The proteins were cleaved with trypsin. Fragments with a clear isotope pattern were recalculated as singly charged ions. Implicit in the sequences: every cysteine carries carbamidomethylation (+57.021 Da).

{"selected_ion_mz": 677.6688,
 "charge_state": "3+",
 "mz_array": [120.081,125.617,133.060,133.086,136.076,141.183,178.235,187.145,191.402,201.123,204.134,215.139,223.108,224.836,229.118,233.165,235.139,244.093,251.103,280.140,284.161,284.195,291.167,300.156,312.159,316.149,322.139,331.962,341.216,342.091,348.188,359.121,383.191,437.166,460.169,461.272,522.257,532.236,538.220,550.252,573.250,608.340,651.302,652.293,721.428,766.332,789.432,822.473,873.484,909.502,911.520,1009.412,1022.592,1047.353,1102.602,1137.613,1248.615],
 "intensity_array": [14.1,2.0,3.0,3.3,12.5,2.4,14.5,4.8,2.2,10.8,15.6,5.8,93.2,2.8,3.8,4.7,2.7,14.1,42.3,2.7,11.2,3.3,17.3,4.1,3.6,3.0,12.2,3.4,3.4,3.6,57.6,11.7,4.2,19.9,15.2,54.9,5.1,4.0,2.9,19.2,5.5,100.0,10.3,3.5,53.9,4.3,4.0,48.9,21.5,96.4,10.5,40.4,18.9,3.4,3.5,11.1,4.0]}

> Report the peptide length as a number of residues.
Its length is 19 residues.

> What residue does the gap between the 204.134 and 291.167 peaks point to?
Subtraction gives 87.033, which matches the residue mass of serine (S) (87.032).

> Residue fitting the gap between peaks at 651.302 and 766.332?
The difference is 115.030, which corresponds to aspartate (D), residue mass 115.027.

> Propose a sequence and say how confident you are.
SYADLTDQDLSTLFLGSGK - 0.99

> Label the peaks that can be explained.
imm(F) (120.081), imm(Y) (136.076), internal LT-CO (187.145), internal LS (201.123), y2 (204.134), internal LT (215.139), a2 (223.108), internal DL (229.118), internal DQ (244.093), b2 (251.103), y3 (291.167), internal ADL (300.156), internal DLS (316.149), b3 (322.139), y4 (348.188), internal DQD (359.121), b4 (437.166), internal TDQD (460.169), y5 (461.272), a5 (522.257), b5-H2O (532.236), b5 (550.252), y6 (608.340), b6 (651.302), y7 (721.428), b7 (766.332), y8 (822.473), y9 (909.502), b9 (1009.412), y10 (1022.592), y11 (1137.613)